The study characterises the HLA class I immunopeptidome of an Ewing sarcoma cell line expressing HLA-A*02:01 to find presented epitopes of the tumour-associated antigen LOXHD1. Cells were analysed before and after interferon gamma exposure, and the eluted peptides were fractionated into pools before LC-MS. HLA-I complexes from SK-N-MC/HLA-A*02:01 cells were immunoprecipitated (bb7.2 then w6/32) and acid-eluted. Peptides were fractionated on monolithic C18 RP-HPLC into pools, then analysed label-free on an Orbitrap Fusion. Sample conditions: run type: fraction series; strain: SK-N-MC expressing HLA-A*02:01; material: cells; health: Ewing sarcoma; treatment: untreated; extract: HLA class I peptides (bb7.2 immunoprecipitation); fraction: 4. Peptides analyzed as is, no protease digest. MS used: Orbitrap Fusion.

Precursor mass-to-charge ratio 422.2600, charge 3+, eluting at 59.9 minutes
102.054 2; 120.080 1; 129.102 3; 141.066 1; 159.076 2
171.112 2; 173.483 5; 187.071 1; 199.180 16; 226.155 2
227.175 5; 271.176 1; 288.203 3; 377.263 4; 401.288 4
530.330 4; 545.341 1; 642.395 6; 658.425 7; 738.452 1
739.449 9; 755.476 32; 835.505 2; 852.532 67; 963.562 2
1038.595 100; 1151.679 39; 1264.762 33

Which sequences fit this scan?
LLGEPPKEIRL (99%)

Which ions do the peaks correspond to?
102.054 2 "imm. E"; 120.080 1 "n/a"; 129.102 3 "n/a"; 141.066 1 "n/a"; 159.076 2 "int. GE-CO"
171.112 2 "int. LG"; 173.483 5 "n/a"; 187.071 1 "int. GE"; 199.180 16 "a2"; 226.155 2 "int. PK"
227.175 5 "b2"; 271.176 1 "y2-NH3"; 288.203 3 "y2"; 377.263 4 "n/a"; 401.288 4 "y3"
530.330 4 "y4"; 545.341 1 "n/a"; 642.395 6 "n/a"; 658.425 7 "y5"; 738.452 1 "y6-NH3"
739.449 9 "n/a"; 755.476 32 "y6"; 835.505 2 "y7-NH3"; 852.532 67 "y7"; 963.562 2 "y8-H2O"
1038.595 100 "y9"; 1151.679 39 "y10"; 1264.762 33 "precursor"

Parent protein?
Ribonucleoprotein PTB-binding 2 (RAVER2, Q9HCJ3), residues 569 to 579.

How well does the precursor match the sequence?
Against the calculated m/z of 422.2590, the error is +2.4 ppm.

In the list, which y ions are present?
y2, y3, y4, y5, y6, y7, y9 and y10.

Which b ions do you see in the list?
b2.